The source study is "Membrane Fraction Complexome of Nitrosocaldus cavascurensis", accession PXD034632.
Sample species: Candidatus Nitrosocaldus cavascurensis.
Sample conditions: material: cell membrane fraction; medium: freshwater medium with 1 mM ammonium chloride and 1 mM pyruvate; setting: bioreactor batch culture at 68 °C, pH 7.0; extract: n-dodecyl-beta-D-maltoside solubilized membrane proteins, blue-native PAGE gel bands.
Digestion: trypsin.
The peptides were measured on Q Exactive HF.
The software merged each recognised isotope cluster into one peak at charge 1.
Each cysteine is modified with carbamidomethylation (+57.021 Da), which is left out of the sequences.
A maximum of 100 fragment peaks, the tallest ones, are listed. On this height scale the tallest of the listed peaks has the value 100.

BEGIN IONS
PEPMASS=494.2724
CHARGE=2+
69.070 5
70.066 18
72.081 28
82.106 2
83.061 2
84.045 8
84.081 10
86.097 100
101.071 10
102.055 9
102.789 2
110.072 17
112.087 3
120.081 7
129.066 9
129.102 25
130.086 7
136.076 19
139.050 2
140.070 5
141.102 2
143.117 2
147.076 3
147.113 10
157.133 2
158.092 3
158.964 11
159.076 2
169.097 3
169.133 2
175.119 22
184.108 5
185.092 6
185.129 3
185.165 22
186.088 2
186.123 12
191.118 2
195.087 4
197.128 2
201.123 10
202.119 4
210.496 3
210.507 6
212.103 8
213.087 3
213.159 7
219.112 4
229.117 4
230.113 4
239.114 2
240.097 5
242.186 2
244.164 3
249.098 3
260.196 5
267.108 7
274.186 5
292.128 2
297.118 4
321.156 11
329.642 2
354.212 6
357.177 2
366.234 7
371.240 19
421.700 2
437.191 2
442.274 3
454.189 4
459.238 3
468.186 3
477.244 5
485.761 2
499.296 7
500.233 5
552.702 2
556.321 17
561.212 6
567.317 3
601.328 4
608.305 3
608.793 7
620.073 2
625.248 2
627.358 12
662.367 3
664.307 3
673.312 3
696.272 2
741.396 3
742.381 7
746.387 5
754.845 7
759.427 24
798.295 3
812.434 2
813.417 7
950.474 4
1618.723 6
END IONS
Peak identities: y(1) +R (175.119), y(5) (556.321), y(6) +W(kyn) (746.387), b(6) (742.381), b(7) +A (813.417), y(1)-17 (158.092), a(1) (101.071), P immonium (70.066), V immonium (72.081), Q-17 immonium (84.045), L/I immonium (86.097), R-17 immonium (112.087)
Match: QLW(kyn)PNVAR
Conf.: outside chance
Neutral mass: 986.530 Da